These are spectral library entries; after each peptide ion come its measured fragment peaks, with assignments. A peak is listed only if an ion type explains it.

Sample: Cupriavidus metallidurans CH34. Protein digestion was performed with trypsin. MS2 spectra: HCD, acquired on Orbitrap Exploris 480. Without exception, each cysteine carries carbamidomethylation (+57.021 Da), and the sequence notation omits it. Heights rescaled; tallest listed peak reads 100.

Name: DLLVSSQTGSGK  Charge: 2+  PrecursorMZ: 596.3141
129.103|12(y(1)-H2O+) 201.123|100(a(2)+) 229.118|94(b(2)+) 342.203|28(b(3)+) 348.185|18(y(4)+)
449.236|28(y(5)+) 664.331|25(y(7)+) 733.349|15(y(8)-H2O+) 751.356|89(y(8)+) 850.424|44(y(9)+)
963.494|67(y(10)+)
How sure: near certain

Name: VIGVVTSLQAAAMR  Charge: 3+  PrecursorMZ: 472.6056
175.119|48(y(1)+) 185.163|100(a(2)+) 213.160|23(b(2)+) 270.179|24(b(3)+) 369.248|32(b(4)+)
377.197|27(y(3)+) 448.231|61(y(4)+) 519.269|86(y(5)+) 630.301|23(y(6)-NH3+) 647.329|71(y(6)+)
847.440|32(y(8)+) 948.490|27(y(9)+)
How sure: near certain